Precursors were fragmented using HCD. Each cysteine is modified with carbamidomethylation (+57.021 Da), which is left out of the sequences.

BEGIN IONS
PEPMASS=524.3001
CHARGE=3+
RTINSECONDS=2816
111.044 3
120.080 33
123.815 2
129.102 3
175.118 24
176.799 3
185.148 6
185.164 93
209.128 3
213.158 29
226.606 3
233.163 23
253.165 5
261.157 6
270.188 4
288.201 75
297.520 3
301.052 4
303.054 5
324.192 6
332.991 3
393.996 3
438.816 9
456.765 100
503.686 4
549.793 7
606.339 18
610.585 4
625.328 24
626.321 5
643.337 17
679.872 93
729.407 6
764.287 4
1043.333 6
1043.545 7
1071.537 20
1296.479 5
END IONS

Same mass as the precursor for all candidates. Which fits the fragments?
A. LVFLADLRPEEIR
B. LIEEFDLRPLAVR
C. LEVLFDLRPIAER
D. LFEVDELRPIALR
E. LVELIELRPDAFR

A, peptide LVFLADLRPEEIR. How many b and y ions does each candidate match? 10 for A, 2 for B, 2 for C, 4 for D and 4 for E.

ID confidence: 99%
Fragment matches: [(175.118, "y1"), (288.201, "y2"), (209.128, "y3++"), (643.337, "y5"), (456.765, "y7++"), (549.793, "y9++"), (606.339, "y10++"), (679.872, "y11++"), (729.407, "y12++"), (213.158, "b2"), (625.328, "y5-H2O"), (185.164, "a2"), (233.163, "FL-CO internal"), (261.157, "FL internal"), (120.080, "Imm-F")]